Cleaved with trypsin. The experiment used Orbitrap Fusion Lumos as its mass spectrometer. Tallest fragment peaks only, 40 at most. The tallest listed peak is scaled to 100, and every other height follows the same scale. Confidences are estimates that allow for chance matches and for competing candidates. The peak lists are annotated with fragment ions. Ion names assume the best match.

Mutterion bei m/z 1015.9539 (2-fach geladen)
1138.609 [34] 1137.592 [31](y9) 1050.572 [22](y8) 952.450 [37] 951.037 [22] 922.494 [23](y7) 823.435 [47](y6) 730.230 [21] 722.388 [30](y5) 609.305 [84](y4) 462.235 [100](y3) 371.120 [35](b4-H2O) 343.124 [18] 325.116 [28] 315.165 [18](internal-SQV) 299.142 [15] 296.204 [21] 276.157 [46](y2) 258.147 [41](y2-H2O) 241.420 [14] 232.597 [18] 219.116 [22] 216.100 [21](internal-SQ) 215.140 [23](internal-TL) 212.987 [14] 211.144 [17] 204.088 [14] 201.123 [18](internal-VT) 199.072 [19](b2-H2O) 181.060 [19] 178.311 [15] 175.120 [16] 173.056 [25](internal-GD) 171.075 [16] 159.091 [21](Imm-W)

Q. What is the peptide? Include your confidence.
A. ESGDEDNFSQVTLFWEK
Confidence: 0.99
Not ruled out: n/a

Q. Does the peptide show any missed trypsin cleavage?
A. Zero.

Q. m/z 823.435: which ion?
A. m/z: 823.435 | Ion: y6 | Description: the last 6 residues (TLFWEK), charge 1+

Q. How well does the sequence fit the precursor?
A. The error is +1.3 ppm, given a calculated m/z of 1015.9525.

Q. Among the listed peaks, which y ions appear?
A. y2, y3, y4, y5, y6, y7, y8 and y9.